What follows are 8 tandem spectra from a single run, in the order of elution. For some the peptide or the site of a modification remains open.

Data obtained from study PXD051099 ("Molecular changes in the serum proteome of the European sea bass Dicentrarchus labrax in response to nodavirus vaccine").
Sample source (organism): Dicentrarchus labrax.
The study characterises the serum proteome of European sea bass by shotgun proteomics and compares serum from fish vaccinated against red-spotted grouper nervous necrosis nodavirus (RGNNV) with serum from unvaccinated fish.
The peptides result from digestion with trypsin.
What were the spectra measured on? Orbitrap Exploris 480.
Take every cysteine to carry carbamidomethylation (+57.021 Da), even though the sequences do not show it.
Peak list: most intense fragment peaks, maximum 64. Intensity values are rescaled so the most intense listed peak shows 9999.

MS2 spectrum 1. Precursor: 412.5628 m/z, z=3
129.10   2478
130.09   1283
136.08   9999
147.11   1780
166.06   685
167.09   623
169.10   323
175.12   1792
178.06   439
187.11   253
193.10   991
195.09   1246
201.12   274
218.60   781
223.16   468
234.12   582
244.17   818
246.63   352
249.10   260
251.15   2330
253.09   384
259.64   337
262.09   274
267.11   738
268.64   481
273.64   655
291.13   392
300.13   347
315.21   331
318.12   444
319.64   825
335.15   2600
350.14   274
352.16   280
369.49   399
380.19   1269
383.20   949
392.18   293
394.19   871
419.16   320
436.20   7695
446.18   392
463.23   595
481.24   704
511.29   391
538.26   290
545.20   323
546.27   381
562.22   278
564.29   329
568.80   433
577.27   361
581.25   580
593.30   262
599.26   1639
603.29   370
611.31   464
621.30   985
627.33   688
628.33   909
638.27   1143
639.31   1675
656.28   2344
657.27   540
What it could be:
* VDHVNKDIAPK - 70%
Marked peaks: [(129.10, "y1-18"), (130.09, "y1-17"), (147.11, "y1"), (187.11, "a2"), (244.17, "y2"), (315.21, "y3"), (352.16, "b3"), (511.29, "y9^2"), (568.80, "y10^2")]

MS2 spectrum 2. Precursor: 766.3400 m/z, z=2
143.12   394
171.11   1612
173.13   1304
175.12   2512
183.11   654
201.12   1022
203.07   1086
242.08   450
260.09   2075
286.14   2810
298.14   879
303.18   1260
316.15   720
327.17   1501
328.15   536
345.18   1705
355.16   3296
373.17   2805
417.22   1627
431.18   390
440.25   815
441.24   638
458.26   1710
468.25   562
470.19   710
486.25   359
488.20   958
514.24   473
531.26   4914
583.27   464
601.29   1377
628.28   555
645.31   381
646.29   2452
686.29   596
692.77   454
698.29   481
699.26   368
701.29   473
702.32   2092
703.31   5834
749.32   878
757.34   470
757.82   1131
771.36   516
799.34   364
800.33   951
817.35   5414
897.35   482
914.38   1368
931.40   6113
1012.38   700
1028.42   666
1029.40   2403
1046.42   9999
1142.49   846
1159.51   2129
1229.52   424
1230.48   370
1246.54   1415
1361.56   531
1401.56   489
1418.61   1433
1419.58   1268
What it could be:
* IGDSLDNNGN(deam)NNQR - 85%
* IGDSLDNN(deam)GNNNQR - 15%
Localization is not certain.
Mass error: -0.3 ppm
Share of listed intensity explained: 84%
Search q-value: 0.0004
Protein: Fucose binding lectin (B5AXH0)
Marked peaks, taking the likeliest candidate: [(143.12, "a2"), (171.11, "b2"), (173.13, "internal SL-28"), (175.12, "y1"), (183.11, "internal SL-18"), (201.12, "internal SL"), (203.07, "internal DS"), (242.08, "internal GDS-18"), (260.09, "internal GDS"), (286.14, "b3"), (298.14, "internal DSL-18"), (303.18, "y2"), (316.15, "internal DSL"), (345.18, "a4"), (355.16, "b4-18"), (373.17, "b4"), (417.22, "y3"), (431.18, "internal DSLD"), (458.26, "a5"), (468.25, "b5-18"), (486.25, "b5"), (514.24, "y4-17"), (531.26, "y4"), (583.27, "b6-18"), (601.29, "b6"), (646.29, "y5"), (686.29, "y6-17"), (698.29, "b7-17"), (701.29, "y13-17^2"), (703.31, "y6"), (757.34, "p-18^2"), (757.82, "p-17^2"), (800.33, "y7-17"), (817.35, "y7"), (914.38, "y8-17"), (931.40, "y8"), (1028.42, "y9-18"), (1029.40, "y9-17"), (1046.42, "y9"), (1142.49, "y10-17"), (1159.51, "y10"), (1246.54, "y11"), (1361.56, "y12"), (1401.56, "y13-17")]

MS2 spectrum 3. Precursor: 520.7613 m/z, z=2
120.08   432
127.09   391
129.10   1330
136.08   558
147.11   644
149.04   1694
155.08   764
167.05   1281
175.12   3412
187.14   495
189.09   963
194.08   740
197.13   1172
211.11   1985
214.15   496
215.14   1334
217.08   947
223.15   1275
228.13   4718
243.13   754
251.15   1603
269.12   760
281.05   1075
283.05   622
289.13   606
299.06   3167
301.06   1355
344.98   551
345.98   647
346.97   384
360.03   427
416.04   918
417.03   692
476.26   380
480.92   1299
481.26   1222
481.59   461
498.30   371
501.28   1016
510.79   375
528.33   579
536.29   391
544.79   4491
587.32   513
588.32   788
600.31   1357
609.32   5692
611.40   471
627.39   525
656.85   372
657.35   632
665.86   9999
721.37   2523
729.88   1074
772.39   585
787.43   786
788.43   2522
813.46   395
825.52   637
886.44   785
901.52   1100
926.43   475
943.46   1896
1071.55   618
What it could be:
* PGNYGIYTR - 60%
Marked peaks: [(127.09, "a2"), (136.08, "imm(Y)"), (155.08, "b2"), (175.12, "y1"), (269.12, "b3"), (772.39, "y6"), (886.44, "y7"), (926.43, "y8-17"), (943.46, "y8")]

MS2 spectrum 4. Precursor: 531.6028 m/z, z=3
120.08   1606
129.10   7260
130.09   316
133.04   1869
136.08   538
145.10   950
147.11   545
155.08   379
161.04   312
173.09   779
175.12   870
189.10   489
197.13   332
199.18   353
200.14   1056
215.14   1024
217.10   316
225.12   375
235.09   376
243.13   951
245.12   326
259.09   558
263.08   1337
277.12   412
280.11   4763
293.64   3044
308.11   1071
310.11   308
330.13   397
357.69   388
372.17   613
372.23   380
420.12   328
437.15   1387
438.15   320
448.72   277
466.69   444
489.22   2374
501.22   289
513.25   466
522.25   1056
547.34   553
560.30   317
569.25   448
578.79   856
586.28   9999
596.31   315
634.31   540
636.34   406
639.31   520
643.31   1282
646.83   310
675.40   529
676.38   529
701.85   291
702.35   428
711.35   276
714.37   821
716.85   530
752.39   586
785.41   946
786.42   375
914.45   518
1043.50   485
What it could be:
* ATQTADDTLQ(deam)MIRK - 75%
Marked peaks: [(129.10, "y1-18"), (130.09, "y1-17"), (145.10, "a2"), (147.11, "y1"), (155.08, "b2-18"), (173.09, "b2"), (200.14, "y3-17^2"), (547.34, "y4"), (596.31, "y10^2"), (646.83, "y11^2"), (676.38, "y5"), (702.35, "y12-17^2")]

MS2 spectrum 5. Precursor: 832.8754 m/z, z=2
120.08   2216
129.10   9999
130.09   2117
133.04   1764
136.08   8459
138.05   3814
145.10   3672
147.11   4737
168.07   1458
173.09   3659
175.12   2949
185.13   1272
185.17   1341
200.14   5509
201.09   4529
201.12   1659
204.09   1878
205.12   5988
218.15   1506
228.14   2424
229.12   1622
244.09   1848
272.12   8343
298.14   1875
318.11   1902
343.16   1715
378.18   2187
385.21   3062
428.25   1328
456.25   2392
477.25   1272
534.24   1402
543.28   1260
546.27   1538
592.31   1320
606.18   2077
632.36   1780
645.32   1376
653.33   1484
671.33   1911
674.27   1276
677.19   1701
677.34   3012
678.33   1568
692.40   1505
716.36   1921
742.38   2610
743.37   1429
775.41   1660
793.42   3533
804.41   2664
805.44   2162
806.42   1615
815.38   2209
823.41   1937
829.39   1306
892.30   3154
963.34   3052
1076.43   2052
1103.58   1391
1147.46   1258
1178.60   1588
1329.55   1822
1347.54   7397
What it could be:
* AEALASQASCDNEIVS - 99%
Mass error: +0.2 ppm
Share of listed intensity explained: 29%
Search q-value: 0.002
Specificity: one end was not made by the enzyme
Marked peaks: [(133.04, "imm(C(cam))"), (173.09, "a2"), (201.09, "b2"), (205.12, "y2"), (272.12, "b3"), (385.21, "b4"), (428.25, "a5"), (456.25, "b5"), (543.28, "b6"), (653.33, "b7-18"), (671.33, "b7"), (742.38, "b8"), (829.39, "b9"), (1329.55, "b13-18"), (1347.54, "b13")]

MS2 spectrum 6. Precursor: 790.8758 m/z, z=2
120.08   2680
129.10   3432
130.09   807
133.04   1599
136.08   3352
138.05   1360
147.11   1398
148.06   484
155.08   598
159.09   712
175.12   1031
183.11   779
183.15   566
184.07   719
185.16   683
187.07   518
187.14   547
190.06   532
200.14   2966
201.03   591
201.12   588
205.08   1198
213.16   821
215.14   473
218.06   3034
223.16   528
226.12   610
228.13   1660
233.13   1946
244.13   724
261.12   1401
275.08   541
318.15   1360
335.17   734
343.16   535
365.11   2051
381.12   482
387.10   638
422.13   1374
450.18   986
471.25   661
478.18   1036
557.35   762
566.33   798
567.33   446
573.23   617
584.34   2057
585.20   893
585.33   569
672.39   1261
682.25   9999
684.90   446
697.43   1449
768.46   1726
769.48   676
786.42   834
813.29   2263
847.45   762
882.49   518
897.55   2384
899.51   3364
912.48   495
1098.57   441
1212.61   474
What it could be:
* NLDKLLAMPYGCGE - 99%
Mass error: -0.3 ppm
Share of listed intensity explained: 61%
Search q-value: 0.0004
Protein: Alpha-2-macroglobulin (LOC127362918, A0A8P4G962)
Specificity: one end was not made by the enzyme
Marked peaks: [(133.04, "imm(C(cam))"), (136.08, "imm(Y)"), (148.06, "y1"), (187.07, "y2-18"), (190.06, "internal GC-28"), (200.14, "a2"), (205.08, "y2"), (218.06, "internal GC"), (228.13, "b2"), (233.13, "internal PY-28"), (244.13, "internal DK"), (261.12, "internal PY"), (275.08, "internal GCG"), (318.15, "internal PYG"), (343.16, "b3"), (365.11, "y3"), (381.12, "internal YGC"), (422.13, "y4"), (471.25, "b4"), (478.18, "internal PYGC"), (566.33, "b5-18"), (584.34, "b5"), (585.20, "y5"), (682.25, "y6"), (697.43, "b6"), (768.46, "b7"), (813.29, "y7"), (899.51, "b8")]

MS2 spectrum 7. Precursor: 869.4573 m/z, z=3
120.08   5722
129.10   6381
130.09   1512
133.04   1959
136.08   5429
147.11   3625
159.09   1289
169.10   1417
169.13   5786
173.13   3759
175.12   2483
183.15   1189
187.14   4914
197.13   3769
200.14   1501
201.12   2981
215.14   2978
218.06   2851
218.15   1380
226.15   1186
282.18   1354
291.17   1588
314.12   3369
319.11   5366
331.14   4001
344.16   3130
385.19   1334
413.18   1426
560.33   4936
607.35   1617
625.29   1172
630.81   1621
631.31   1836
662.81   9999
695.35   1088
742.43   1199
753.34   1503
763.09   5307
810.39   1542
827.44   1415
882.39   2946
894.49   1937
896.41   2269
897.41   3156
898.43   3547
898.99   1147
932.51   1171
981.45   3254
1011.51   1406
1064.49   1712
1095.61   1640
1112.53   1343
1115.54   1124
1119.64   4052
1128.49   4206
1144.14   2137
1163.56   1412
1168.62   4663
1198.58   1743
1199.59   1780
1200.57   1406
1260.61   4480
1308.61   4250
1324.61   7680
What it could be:
* CGTPPALIN(deam)GYILDPKDIYLVGSK via the M+1 peak - 75%
Marked peaks: [(129.10, "y1-18"), (130.09, "y1-17"), (133.04, "a1"), (136.08, "imm(Y)"), (147.11, "y1"), (218.06, "b2"), (282.18, "internal PAL"), (291.17, "y3"), (319.11, "b3"), (560.33, "y10^2"), (607.35, "internal PPALIN(deam)"), (763.09, "y21^3"), (894.49, "y8"), (1095.61, "y20^2"), (1119.64, "y10"), (1144.14, "y21^2")]

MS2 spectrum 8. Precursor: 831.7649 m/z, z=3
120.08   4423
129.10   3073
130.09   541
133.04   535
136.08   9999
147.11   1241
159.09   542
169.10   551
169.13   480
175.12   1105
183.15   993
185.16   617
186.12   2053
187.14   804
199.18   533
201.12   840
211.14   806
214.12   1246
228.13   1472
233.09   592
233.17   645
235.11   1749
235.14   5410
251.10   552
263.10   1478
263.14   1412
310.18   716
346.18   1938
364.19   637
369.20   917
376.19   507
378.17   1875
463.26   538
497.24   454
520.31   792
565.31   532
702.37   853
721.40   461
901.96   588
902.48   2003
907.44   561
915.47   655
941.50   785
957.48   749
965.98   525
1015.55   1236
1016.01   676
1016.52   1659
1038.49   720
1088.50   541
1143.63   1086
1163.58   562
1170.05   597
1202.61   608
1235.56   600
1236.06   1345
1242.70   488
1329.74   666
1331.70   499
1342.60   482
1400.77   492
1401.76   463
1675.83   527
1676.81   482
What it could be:
* YSLVVQGNACASVQISLHYNIR via the M+1 peak - 99%
Share of listed intensity explained: 33%
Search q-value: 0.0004
Protein: Alpha-2-macroglobulin (LOC127362165, A0A8P4G730)
Marked peaks: [(133.04, "imm(C(cam))"), (136.08, "imm(Y)"), (175.12, "y1"), (233.09, "b2-18"), (251.10, "b2"), (346.18, "b3-18"), (364.19, "b3"), (463.26, "b4"), (565.31, "y4"), (702.37, "y5"), (901.96, "y16^2"), (902.48, "y7"), (915.47, "b9-17"), (957.48, "y17-17^2"), (965.98, "y17^2"), (1143.63, "y9"), (1242.70, "y10"), (1329.74, "y11"), (1400.77, "y12")]